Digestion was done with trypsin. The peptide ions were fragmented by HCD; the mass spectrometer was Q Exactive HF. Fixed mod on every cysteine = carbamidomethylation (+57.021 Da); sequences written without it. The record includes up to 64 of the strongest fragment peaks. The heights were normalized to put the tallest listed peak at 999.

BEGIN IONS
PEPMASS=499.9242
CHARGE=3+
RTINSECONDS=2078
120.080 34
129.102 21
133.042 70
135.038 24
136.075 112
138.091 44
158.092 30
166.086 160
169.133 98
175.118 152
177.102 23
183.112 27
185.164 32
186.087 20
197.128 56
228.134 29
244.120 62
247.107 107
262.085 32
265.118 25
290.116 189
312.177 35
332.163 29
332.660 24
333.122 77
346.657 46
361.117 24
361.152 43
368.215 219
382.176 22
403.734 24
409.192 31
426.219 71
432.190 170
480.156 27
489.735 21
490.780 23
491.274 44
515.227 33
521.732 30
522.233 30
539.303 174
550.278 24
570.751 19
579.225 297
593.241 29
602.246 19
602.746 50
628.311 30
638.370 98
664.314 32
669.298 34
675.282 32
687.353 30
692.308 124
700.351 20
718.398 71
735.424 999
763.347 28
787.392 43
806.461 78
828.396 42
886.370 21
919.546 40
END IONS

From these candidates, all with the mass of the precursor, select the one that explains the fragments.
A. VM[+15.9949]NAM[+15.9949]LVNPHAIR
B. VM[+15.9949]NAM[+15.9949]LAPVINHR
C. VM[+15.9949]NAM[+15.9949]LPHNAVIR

Choice B, VM[+15.9949]NAM[+15.9949]LAPVINHR. Looking at matched b and y ions, we get 9 for A, 16 for B and 9 for C.

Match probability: 0.99
Assignments: [(158.092, "y1-NH3"), (169.133, "int(PV-CO)"), (175.118, "y1"), (183.112, "b2-CH4SO"), (186.087, "int(NA)"), (197.128, "int(PV)"), (228.134, "int(IN)"), (247.107, "b2"), (262.085, "int(M[+15.9949]N)"), (312.177, "y2"), (332.163, "int(AM[+15.9949]L)"), (333.122, "int(M[+15.9949]NA)"), (361.152, "b3"), (368.215, "y6++"), (403.734, "y7++"), (409.192, "y3-NH3"), (426.219, "y3"), (432.190, "b4"), (480.156, "int(M[+15.9949]NAM[+15.9949])"), (515.227, "b5-CH4SO"), (539.303, "y4"), (579.225, "b5"), (628.311, "b6-CH4SO"), (638.370, "y5"), (664.314, "a6"), (675.282, "b6-NH3"), (692.308, "b6"), (718.398, "y6-NH3"), (735.424, "y6"), (763.347, "b7"), (806.461, "y7"), (919.546, "y8")]